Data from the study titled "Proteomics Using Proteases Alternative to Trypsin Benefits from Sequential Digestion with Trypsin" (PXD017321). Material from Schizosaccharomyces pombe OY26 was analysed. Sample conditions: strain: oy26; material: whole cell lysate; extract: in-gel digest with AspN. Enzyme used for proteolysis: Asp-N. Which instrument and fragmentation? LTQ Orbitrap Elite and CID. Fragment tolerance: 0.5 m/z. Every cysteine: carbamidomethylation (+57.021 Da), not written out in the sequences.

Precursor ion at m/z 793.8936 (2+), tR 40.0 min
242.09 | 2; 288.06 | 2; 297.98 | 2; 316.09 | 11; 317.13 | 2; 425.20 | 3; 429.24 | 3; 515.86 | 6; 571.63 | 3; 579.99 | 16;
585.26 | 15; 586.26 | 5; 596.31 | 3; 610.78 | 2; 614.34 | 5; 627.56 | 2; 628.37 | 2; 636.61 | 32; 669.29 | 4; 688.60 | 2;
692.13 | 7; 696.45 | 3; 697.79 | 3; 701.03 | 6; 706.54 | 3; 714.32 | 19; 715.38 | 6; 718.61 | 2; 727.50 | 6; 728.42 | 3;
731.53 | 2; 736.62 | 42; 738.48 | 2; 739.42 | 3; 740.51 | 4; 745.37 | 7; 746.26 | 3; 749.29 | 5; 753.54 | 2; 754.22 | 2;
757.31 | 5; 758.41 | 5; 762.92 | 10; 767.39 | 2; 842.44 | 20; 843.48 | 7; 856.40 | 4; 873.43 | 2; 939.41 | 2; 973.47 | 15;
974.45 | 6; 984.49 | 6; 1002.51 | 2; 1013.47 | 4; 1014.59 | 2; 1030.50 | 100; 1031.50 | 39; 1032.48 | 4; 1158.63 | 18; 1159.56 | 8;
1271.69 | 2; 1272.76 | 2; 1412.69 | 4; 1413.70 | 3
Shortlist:
1. DAELKGMKECHIR (secure)
Modified residues: only the fixed ones | Elemental formula: C65H111N21O21S2 | Calculated mass: 1585.7705 Da | Error: +1.4 ppm | Cleavages seen: 11 of 12 | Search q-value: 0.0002 | Species: Schizosaccharomyces pombe | Precursor neutral mass: 1585.773 Da | Stretches of unproven order: H11-I12
Ion assignments: {"b3": 316.09, "y3": 425.20, "b4": 429.24, "y8++": 515.86, "y9++": 579.99, "y4": 585.26, "y4 M+1": 586.26, "b6-H2O": 596.31, "b6": 614.34, "y10++": 636.61, "y11++": 701.03, "y5": 714.32, "y5 M+1": 715.38, "y12++": 736.62, "b7": 745.37, "b7 M+1": 746.26, "y6": 842.44, "y6 M+1": 843.48, "b8-NH3": 856.40, "b8": 873.43, "y7": 973.47, "y7 M+1": 974.45, "b9-H2O": 984.49, "b9": 1002.51, "y8-NH3": 1013.47, "y8-NH3 M+1": 1014.59, "y8": 1030.50, "y8 M+1": 1031.50, "y9": 1158.63, "y9 M+1": 1159.56, "y10": 1271.69, "y10 M+1": 1272.76, "b12": 1412.69, "b12 M+1": 1413.70}